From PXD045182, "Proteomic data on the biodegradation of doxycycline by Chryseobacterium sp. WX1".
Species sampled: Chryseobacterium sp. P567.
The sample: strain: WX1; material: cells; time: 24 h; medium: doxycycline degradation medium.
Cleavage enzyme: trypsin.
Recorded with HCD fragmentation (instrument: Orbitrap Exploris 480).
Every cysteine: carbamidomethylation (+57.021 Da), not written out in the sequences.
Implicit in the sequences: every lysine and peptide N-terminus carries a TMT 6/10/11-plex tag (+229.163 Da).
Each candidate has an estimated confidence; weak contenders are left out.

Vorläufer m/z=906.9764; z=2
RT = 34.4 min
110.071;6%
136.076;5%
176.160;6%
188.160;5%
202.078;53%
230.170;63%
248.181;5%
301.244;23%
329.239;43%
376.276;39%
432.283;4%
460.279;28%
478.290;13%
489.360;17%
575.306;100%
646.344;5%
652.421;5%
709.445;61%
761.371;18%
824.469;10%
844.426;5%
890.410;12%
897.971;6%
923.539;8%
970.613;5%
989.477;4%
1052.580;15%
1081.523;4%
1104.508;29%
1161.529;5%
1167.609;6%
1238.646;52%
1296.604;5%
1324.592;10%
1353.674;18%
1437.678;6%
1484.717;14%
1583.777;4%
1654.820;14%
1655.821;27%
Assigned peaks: immonium Y 136.076, cleaved tag 230.170, a1 301.244, b1 329.239, y1 376.276, a2 432.283, b2 460.279, y2 489.360, b3 575.306, b4 646.344, y3 652.421, y4 709.445, b5 761.371, y5 824.469, b6 890.410, prec-H2O^2+ 897.971, y6 923.539, b7 989.477, y7 1052.580, b8 1104.508, b9 1161.529, y8 1167.609, y9 1238.646, a10 1296.604, b10 1324.592, y10 1353.674, b11 1437.678, y11 1484.717
Sequence: VMN(+0.98)ADEVDGYLK - 0.99
Modified residues: deamidation on N3; Molecular formula: C74[13C]8H131N15[15N]2O26S; Mass error: +0.1 ppm; Order not shown by the fragments: none